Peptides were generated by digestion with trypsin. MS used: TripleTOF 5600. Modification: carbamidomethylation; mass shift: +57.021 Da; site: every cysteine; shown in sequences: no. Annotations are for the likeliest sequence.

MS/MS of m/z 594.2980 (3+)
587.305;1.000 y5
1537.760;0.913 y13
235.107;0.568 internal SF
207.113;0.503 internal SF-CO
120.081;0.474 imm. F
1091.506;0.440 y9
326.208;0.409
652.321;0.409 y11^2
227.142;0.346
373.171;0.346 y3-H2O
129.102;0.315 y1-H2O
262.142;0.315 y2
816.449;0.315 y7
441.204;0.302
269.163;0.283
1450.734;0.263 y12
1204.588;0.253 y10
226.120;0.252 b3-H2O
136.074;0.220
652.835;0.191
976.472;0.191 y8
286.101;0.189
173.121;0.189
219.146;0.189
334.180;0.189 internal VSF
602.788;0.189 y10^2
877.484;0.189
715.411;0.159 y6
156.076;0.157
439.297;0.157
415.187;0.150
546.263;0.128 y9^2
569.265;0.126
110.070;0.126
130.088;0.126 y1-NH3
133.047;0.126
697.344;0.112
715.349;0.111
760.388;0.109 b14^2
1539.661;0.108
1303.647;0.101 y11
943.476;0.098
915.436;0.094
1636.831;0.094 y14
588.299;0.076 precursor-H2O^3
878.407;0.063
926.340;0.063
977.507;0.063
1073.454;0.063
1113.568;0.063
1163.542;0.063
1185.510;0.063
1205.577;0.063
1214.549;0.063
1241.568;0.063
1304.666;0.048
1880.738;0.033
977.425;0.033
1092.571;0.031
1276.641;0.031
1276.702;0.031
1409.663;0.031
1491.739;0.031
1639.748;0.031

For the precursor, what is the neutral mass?
Neutral mass = 3 × (m/z − 1.00728) = 1779.872 Da.

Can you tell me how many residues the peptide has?
It contains 16 residues.

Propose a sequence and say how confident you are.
{"GSVSFVIDCTKPVEDK": 0.99}

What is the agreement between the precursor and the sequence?
+0.5 ppm, based on a calculated m/z of 594.2977.

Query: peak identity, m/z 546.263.
Assignment for m/z 546.263: y9^2, i.e. the last 9 residues (DCTKPVEDK), charge 2+.

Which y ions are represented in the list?
y2, y5, y6, y7, y8, y9, y10, y11, y12, y13 and y14.

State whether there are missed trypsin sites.
Zero missed sites.